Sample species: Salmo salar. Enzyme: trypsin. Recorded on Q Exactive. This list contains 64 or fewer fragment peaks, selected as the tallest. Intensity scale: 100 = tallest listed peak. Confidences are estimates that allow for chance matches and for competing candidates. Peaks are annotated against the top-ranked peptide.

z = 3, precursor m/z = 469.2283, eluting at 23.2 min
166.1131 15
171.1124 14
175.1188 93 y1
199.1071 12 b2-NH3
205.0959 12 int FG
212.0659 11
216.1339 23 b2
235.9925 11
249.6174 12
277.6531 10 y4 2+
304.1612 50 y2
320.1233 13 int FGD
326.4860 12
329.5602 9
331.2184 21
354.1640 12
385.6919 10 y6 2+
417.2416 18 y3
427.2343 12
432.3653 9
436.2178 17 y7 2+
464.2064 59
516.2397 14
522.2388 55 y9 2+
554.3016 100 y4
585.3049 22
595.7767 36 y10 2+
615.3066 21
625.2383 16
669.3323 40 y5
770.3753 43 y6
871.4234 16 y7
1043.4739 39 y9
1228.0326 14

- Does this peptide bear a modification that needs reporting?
  No reportable modification.

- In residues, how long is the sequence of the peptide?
  A total of 12 residues.

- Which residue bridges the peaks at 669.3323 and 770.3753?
  The gap is 101.0430, which matches threonine (T), residue mass 101.0477.

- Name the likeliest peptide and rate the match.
  SKFGDTTDHIER
Estimated confidence: 0.99

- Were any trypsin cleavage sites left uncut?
  No cut occurred after K2, so the count is 1.

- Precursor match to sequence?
  The theoretical value, m/z 469.2284, yields a relative error of -0.2 ppm.

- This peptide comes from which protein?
  Hemopexin (hpxa, A0A1S3PQV6), residues 245 to 256.